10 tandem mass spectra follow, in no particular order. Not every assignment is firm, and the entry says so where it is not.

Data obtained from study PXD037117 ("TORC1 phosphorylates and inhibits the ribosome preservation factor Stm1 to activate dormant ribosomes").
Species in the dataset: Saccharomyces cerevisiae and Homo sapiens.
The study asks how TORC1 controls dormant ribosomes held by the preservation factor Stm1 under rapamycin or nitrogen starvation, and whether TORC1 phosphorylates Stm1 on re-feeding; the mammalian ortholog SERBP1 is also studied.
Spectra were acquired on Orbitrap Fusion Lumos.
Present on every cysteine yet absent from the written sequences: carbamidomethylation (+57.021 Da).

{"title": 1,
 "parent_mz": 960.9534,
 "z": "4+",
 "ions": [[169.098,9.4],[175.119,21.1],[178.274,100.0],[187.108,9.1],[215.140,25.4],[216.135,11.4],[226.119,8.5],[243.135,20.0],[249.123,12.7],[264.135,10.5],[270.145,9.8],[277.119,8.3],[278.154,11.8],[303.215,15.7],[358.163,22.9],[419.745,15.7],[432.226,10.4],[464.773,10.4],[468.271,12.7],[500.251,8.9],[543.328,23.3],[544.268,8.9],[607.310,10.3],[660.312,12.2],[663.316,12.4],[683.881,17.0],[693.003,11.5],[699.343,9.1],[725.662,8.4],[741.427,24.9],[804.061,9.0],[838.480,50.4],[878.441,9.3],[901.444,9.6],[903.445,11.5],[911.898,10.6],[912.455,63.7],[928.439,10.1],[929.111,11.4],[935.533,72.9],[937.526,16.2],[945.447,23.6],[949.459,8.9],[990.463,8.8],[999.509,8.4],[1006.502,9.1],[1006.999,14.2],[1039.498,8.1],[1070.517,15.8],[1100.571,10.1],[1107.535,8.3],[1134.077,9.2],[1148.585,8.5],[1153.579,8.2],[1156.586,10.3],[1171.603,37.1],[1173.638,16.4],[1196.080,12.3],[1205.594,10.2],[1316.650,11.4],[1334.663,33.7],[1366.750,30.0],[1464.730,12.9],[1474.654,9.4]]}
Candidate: unidentified

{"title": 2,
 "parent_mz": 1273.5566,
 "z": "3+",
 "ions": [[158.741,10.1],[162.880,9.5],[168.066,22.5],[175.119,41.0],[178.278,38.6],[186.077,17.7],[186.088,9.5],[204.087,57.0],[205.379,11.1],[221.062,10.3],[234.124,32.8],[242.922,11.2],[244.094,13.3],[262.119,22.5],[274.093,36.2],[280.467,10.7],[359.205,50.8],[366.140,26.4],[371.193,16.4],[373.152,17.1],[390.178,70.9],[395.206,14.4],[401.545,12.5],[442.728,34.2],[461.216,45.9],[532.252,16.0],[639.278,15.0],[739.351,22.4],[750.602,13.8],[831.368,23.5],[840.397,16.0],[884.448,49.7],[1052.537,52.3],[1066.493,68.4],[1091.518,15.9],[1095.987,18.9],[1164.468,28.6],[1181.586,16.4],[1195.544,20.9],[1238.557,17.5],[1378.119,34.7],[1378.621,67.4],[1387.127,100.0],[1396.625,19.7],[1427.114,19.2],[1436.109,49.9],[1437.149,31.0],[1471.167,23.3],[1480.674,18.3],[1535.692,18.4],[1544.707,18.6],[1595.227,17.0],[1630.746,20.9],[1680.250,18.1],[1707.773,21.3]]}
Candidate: not identified

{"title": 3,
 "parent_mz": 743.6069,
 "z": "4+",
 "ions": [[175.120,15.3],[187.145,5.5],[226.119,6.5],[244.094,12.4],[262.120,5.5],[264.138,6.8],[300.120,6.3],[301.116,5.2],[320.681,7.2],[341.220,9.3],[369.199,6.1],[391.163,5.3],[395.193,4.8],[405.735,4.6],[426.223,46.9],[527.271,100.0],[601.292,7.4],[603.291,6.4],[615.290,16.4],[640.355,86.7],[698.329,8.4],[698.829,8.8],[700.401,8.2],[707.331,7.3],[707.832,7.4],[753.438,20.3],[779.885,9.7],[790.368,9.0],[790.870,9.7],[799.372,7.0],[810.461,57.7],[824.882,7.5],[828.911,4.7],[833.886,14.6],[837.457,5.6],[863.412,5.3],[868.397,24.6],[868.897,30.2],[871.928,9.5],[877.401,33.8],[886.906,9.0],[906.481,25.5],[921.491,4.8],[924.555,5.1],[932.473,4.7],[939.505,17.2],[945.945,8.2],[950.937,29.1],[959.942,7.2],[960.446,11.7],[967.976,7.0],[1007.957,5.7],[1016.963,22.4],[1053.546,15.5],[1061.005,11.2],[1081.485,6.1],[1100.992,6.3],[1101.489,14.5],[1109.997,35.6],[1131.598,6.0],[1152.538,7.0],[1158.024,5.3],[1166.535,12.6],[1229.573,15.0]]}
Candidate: DTTLIRHS(+79.97)PQPSPSSSFNEGLLTGGHR
Reliability: 95%
Other contenders: none
Bonds covered: 14 of 26
Peak identities:
175.120,y1
226.119,internal-PQ
244.094,internal-NE
262.120,internal-FN
264.138,y5++
300.120,b3-H2O
301.116,internal-NEG
320.681,y6++
369.199,y3
391.163,internal-FNE
405.735,y8++
426.223,y4
527.271,y5
615.290,b10++
640.355,y6
698.329,b12-H2O++
698.829,b12-H2O++ iso1
700.401,b6
707.331,b12++
707.832,b12++ iso1
753.438,y7
779.885,y15++
790.368,b14-H2O++
790.870,b14-H2O++ iso1
799.372,b14++
810.461,y8
833.886,b15-H2O++
837.457,b7
863.412,y17-NH3++
871.928,y17++
877.401,b16-H2O++
906.481,b8-H3PO4
921.491,y9-H2O
939.505,y9
950.937,b17-H2O++
959.942,b17++
960.446,b17++ iso1
967.976,b18-H3PO4++
1007.957,b18-H2O++
1016.963,b18++
1053.546,y10
1061.005,b20-H3PO4++
1081.485,b19++
1100.992,b20-H2O++
1101.489,b20-H2O++ iso1
1109.997,b20++
1131.598,b10-H3PO4
1158.024,b21-NH3++
1166.535,b21++
1229.573,b10

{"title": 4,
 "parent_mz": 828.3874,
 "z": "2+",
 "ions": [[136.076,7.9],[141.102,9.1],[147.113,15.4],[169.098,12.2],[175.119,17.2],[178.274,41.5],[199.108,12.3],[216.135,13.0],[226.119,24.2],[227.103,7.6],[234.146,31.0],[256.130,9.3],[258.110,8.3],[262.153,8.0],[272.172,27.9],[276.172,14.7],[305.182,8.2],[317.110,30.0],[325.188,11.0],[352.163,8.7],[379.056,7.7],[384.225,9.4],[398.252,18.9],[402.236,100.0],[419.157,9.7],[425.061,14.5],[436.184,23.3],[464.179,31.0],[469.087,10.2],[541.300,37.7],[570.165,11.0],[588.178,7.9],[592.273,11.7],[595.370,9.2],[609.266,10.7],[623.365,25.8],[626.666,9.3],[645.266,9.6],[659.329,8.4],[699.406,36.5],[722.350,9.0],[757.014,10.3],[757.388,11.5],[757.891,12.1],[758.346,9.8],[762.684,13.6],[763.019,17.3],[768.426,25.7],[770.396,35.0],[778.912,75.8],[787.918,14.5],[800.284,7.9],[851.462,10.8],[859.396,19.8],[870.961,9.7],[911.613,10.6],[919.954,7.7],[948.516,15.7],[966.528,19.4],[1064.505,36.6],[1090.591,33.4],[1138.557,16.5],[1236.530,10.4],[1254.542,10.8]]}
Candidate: SGGDFKPTS(+79.97)PSLPASK
Reliability: 95%
Other contenders: none
Bonds covered: 8 of 15
Peak identities:
147.113,y1
216.135,y2-H2O
234.146,y2
256.130,internal-PAS
305.182,y3
317.110,b4
384.225,y4-H2O
402.236,y4
436.184,a5
464.179,b5
592.273,b6
699.406,y7
768.426,y8-H3PO4
859.396,b9-H3PO4
966.528,y10-H3PO4
1064.505,y10
1236.530,b12-H2O
1254.542,b12

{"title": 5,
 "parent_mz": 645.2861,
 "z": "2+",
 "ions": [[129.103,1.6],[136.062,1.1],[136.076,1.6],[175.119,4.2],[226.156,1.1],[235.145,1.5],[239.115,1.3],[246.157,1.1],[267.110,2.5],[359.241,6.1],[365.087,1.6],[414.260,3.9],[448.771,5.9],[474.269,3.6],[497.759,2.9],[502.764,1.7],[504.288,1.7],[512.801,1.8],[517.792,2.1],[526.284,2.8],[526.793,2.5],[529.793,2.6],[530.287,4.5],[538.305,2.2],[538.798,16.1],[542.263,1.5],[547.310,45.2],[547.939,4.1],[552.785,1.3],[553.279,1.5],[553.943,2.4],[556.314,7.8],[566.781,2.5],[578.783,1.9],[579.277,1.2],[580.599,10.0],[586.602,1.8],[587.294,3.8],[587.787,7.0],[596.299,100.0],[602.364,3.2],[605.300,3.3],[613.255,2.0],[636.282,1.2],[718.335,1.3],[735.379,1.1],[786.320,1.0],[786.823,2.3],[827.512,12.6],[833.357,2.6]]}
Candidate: S(+79.97)QS(+79.97)PKKDIAR
Reliability: 99%
Other contenders: none
Bonds covered: 7 of 9
Peak identities:
175.119,y1
226.156,internal-PK
246.157,y2
359.241,y3
365.087,b3-H3PO4
414.260,y7++
448.771,y8-H3PO4++
474.269,y4
497.759,y8++
512.801,y9-H3PO4++
552.785,y9-H2O++
553.279,y9-NH3++
596.299,precursor-H3PO4++
602.364,y5
636.282,precursor-H2O++
718.335,b6-H3PO4
827.512,y7
833.357,b7-H3PO4

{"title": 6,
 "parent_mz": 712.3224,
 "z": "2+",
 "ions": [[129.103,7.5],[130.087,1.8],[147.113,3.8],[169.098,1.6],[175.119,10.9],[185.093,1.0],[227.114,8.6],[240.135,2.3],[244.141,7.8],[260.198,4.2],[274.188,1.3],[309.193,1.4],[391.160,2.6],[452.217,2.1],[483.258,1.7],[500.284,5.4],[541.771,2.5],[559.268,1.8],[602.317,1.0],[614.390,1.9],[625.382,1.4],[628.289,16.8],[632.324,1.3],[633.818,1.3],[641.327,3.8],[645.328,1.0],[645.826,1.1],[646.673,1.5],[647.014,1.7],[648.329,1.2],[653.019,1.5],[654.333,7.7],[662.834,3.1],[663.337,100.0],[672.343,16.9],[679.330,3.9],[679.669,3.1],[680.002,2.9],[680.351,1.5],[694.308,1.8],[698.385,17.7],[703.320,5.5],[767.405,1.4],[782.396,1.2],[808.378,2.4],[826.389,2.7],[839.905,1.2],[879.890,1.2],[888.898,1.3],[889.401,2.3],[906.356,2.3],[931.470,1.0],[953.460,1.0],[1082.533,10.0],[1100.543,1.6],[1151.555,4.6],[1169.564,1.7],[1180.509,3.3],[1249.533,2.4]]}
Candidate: unknown

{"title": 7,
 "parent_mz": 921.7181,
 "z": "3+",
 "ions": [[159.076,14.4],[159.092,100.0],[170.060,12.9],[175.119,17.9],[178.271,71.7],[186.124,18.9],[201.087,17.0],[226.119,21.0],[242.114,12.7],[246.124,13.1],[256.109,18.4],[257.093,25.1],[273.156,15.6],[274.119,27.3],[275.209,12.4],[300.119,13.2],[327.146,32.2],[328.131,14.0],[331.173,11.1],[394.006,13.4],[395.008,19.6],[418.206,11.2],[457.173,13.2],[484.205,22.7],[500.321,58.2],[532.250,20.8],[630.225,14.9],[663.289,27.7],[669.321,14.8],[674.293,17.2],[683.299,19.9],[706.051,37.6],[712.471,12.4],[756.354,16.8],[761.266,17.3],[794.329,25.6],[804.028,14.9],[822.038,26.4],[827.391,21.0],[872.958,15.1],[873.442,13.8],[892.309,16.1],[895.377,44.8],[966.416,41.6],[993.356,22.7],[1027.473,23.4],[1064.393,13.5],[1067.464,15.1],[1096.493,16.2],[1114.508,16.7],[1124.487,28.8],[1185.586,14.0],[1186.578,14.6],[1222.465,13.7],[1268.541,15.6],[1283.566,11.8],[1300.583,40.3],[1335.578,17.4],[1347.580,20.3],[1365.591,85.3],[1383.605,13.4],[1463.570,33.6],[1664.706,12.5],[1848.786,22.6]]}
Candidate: WSAEASGKPSPSDPGSGTATMMNSSS(+79.97)R
Reliability: 45%
Other contenders: WSAEASGKPSPSDPGSGTATMMNSS(+79.97)SR (confidence 45%); WSAEASGKPSPSDPGSGTATMMNS(+79.97)SSR (confidence 5%)
Peak identities (top candidate):
159.076,internal-SA
159.092,Imm-W
175.119,y1
186.124,internal-GK
201.087,internal-AE
242.114,internal-PGS
246.124,a2
256.109,b2-H2O
273.156,internal-SGK
274.119,b2
300.119,internal-PSD
327.146,b3-H2O
331.173,y3-H3PO4
418.206,y4-H3PO4
484.205,internal-PSPSD
532.250,y5-H3PO4
630.225,y5
663.289,y6-H3PO4
683.299,y14-H3PO4++
761.266,y6
794.329,y7-H3PO4
892.309,y7
895.377,y8-H3PO4
966.416,y9-H3PO4
993.356,y8
1064.393,y9
1067.464,b22++
1096.493,y23-H3PO4++
1124.487,b23++
1222.465,y11
1268.541,y13-H3PO4
1283.566,b13-NH3
1300.583,b13
1365.591,y14-H3PO4
1463.570,y14
1664.706,y17-H3PO4
1848.786,y19-H3PO4

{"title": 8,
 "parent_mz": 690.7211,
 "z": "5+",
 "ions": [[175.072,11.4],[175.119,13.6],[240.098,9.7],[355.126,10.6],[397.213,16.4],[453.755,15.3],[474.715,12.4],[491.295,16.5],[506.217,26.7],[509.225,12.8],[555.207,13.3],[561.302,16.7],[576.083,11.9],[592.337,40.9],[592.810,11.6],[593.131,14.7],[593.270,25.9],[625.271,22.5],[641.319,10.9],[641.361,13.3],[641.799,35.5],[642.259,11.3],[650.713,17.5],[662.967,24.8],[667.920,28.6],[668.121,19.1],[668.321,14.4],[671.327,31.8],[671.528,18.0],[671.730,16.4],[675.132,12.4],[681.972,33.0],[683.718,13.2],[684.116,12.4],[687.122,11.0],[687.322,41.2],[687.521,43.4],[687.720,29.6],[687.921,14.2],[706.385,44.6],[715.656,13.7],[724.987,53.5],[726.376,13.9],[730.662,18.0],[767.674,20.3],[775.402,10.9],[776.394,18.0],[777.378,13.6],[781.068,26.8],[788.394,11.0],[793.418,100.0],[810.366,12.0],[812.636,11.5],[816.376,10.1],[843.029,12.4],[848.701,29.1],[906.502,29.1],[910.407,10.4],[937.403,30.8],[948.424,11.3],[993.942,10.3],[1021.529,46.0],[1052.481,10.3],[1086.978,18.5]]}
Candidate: unidentified

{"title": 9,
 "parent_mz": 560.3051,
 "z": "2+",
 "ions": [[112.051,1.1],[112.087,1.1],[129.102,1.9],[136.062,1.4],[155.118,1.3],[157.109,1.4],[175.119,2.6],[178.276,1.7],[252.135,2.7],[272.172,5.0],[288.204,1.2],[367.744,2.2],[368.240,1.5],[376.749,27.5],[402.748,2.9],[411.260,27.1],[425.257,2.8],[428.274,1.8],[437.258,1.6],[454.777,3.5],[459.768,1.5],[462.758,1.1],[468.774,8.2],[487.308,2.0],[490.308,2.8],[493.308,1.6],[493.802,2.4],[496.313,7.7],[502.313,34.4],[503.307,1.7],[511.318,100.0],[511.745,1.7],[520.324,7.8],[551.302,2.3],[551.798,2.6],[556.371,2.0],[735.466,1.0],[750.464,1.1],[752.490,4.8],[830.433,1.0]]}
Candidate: LSS(+79.97)PVKRPR
Reliability: 98%
Other contenders: none
Bonds covered: 5 of 8
Peak identities:
112.087,Imm-R-NH3
157.109,y1-H2O
175.119,y1
272.172,y2
368.240,y6-NH3++
376.749,y6++
428.274,y3
454.777,y8-H3PO4++
511.318,precursor-H3PO4++
551.302,precursor-H2O++
551.798,precursor-NH3++
556.371,y4
735.466,y6-NH3
750.464,b7-H3PO4
752.490,y6
830.433,b7-H2O

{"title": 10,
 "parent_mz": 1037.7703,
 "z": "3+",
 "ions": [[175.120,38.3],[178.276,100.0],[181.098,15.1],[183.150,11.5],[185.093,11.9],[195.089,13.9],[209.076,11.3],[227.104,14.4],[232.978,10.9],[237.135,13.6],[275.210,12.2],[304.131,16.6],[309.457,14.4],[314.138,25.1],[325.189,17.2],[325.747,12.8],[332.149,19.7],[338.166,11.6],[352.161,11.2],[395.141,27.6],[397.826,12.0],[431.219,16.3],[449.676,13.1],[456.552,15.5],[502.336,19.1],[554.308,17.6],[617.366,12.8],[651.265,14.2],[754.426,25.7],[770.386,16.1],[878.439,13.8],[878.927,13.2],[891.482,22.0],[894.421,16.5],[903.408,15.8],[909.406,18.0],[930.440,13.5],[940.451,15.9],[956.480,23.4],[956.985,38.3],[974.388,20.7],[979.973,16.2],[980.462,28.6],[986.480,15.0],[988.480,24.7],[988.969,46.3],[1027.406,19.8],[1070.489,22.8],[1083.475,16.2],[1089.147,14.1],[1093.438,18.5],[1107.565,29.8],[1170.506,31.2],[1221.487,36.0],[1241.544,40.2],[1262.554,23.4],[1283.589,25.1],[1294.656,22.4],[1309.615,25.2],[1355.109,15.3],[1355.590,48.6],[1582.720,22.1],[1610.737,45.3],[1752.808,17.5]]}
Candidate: unidentified